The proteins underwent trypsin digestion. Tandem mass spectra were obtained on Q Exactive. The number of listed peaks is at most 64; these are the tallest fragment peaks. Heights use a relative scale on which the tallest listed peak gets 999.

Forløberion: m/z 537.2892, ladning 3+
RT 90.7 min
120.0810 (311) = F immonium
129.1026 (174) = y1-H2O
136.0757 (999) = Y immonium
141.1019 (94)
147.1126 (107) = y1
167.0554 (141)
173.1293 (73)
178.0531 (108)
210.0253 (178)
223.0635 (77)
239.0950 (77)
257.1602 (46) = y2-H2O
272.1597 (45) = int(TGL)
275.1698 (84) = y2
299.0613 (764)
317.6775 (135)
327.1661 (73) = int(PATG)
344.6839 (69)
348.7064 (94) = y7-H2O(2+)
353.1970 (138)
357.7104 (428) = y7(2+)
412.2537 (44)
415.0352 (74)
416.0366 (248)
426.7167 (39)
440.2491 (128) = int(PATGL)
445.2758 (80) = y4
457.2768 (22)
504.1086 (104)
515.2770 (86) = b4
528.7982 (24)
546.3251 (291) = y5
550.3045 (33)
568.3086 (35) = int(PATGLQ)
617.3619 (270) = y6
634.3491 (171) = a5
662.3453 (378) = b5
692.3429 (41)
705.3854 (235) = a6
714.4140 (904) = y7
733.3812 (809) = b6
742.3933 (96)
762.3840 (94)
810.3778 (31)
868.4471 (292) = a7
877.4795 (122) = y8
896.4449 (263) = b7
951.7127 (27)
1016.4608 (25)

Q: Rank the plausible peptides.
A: MRLNFAYPATGLQK
Estimated confidence: secure, 99%